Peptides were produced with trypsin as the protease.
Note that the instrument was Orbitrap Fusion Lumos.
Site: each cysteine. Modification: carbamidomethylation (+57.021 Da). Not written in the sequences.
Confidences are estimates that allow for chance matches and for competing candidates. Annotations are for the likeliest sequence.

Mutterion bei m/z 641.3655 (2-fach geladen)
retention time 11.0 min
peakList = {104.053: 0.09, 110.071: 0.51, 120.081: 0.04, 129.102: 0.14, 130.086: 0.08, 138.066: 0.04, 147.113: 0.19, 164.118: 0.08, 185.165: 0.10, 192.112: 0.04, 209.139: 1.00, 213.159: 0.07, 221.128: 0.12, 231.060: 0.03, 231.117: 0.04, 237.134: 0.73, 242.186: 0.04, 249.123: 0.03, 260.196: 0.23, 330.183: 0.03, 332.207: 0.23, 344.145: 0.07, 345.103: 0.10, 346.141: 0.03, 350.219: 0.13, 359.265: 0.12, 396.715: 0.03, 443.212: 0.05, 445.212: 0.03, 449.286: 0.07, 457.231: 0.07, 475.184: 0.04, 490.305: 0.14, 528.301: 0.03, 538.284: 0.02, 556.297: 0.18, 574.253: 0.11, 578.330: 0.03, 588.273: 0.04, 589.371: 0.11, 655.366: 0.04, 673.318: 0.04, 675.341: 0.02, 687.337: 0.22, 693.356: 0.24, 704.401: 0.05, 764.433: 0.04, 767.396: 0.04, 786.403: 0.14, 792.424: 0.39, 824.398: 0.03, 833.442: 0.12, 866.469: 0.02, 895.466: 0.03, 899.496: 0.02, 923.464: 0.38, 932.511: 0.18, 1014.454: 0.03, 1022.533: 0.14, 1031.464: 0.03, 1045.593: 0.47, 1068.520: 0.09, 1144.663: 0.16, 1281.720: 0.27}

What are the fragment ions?
209.139 a2, 237.134 b2, 110.071 immonium H, 1045.593 y9, 792.424 b7, 923.464 b8, 1281.720 p, 693.356 b6, 332.207 b3-H2O, 260.196 y2, 147.113 y1, 932.511 y8, 1144.663 y10, 490.305 y4, 1022.533 b9, 129.102 y1-H2O, 350.219 b3, 833.442 y7, 359.265 y3, 589.371 y5, 185.165 int VL-CO, 104.053 immonium M, 130.086 y1-NH3, 213.159 int VL, 344.145 int VED, 449.286 b4, 457.231 int LVED, 704.401 y6, 443.212 int VEDV, 231.117 int VM, 242.186 y2-H2O, 764.433 a7, 475.184 int EDVM, 346.141 int DVM, 578.330 b5, 396.715 b7^2+, 895.466 a8, 445.212 int DVMV, 330.183 int VMV, 675.341 b6-H2O

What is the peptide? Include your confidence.
HVLVEDVMVLK
Estimated confidence: firm

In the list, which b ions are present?
b2, b3, b4, b5, b6, b7, b8 and b9.